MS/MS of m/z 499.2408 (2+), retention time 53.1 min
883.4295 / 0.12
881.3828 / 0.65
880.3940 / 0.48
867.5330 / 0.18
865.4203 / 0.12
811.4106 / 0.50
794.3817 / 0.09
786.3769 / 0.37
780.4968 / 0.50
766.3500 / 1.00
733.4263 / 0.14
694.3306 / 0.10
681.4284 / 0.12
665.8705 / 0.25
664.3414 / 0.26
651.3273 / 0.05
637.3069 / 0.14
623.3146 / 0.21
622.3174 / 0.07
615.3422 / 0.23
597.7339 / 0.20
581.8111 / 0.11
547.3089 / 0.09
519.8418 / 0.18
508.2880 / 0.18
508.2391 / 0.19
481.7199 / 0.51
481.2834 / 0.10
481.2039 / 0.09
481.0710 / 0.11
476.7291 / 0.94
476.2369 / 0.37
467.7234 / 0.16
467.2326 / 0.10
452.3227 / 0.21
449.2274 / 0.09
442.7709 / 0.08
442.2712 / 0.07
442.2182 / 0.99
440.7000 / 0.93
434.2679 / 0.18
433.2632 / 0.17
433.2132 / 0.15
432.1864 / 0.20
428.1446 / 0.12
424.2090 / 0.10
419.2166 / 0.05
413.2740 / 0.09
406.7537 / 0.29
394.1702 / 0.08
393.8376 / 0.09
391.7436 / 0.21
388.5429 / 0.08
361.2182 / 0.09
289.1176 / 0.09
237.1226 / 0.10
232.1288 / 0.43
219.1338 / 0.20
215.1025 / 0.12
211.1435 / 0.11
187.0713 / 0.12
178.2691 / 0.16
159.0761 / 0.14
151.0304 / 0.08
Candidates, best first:
1. DAFRFENV [0.99]
Mods: none
Theoretical neutral mass: 996.4665 Da
Error: +0.6 ppm
Bonds covered: 6 of 7
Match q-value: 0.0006
Precursor neutral mass: 996.467 Da
Peak assignments:
159.0761  a2
187.0713  b2
215.1025  y2-NH3
232.1288  y2
432.1864  b7-NH3²⁺
433.2132  y7-NH3²⁺
440.7000  b7²⁺
508.2391  y4
637.3069  b5
664.3414  y5
766.3500  b6
794.3817  y6-NH3
811.4106  y6
865.4203  y7-NH3
880.3940  b7

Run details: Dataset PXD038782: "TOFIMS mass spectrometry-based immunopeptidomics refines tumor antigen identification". The sample derives from Homo sapiens. Recorded for this sample: extract: HLA ligand immunoaffinity purification; method: Orbitrap Fusion Lumos DDA. Sample preparation did not include digestion with a protease. Fragmentation: CID.